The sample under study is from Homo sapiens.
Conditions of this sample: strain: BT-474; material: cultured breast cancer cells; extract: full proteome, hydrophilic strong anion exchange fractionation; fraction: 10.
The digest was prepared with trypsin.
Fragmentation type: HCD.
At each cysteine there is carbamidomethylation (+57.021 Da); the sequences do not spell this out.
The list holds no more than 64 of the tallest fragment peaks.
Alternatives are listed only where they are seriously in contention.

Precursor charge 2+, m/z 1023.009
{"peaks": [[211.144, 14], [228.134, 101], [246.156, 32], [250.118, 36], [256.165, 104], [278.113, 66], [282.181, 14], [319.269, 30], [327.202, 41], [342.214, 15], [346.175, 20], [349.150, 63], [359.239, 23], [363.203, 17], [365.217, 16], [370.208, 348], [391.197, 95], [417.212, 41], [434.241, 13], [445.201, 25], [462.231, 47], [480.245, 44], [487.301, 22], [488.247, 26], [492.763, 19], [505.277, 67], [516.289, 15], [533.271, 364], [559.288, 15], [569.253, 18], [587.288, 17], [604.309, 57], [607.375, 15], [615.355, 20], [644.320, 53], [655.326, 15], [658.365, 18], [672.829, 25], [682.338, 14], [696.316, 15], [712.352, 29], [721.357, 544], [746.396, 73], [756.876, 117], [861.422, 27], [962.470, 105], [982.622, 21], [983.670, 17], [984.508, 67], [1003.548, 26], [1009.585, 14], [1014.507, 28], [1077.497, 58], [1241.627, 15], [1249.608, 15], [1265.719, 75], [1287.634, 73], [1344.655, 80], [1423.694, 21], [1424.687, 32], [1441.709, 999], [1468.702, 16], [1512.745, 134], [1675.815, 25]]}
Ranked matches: {"[+43.0058]-VLNYAPGPLDTDMQQLAR": "99%"}
Mods: carbamylation on the N-terminus
Elemental formula: C88H141N25O29S
Monoisotopic mass: 2044.0048 Da
Backbone bonds with an ion: 14 of 17
Species: Homo sapiens
Neutral mass: 2044.003 Da
Stretches of unproven order: V1-L2, P8-L9, A17-R18
Fragment assignments: 211.14: internal PL | 228.13: internal LN | 246.16: y2 | 250.12: internal NY-CO | 256.17: b2 | 278.11: internal NY | 342.21: a3 | 349.15: internal NYA | 359.24: y3 | 365.22: internal PGPL | 370.21: b3 | 391.20: internal LNY | 462.23: internal LNYA | 480.25: internal PGPLD | 487.30: y4 | 505.28: a4 | 533.27: b4 | 604.31: b5 | 615.36: y5 | 644.32: y11++ | 672.83: y12++ | 712.35: y13-H2O++ | 721.36: y13++ | 746.40: y6 | 756.88: y14++ | 861.42: y7 | 962.47: y8 | 1077.50: y9 | 1287.63: y11 | 1344.66: y12 | 1423.69: y13-H2O | 1424.69: y13-NH3 | 1441.71: y13 | 1512.75: y14 | 1675.82: y15